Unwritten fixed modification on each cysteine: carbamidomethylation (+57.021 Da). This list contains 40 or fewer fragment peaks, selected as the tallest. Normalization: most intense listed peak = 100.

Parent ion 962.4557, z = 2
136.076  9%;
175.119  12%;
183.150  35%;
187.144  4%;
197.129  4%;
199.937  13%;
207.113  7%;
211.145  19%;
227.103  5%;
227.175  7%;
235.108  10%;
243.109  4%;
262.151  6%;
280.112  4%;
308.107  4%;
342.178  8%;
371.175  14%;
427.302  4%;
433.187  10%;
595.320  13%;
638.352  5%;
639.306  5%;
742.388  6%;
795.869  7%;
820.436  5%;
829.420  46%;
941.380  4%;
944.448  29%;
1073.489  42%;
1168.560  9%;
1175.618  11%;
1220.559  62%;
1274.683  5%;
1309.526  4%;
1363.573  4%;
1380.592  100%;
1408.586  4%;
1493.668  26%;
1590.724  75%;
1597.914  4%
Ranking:
1) FSVPICFEDSFGYISR 99%
Mods: only the fixed ones; Explained intensity: 83%; Backbone bonds with an ion: 12 of 15; Protein match: Apolipoprotein N-acyltransferase (lnt, A0A0B7GZY8); Residues: 413-428; Order not shown by the fragments: F1-S2, G12-I14
What each peak is:
mz,ion
136.076,Imm-Y
175.119,y1
183.150,PI-28 internal
197.129,VP internal
207.113,a2
211.145,PI internal
235.108,b2
262.151,y2
280.112,CF-28 internal
308.107,CF internal
371.175,PIC internal
595.320,y5
742.388,y6
795.869,y13^2
829.420,y7
944.448,y8
1073.489,y9
1220.559,y10
1363.573,y11-17
1380.592,y11
1493.668,y12
1590.724,y13

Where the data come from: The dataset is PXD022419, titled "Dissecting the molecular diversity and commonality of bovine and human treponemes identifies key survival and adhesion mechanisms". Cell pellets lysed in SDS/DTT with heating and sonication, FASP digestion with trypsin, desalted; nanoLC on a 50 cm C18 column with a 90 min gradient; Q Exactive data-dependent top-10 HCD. Conditions of this sample: organism: Treponema phagedenis; material: cell pellet. Digestion of the proteins employed trypsin. Acquisition instrument: Q Exactive.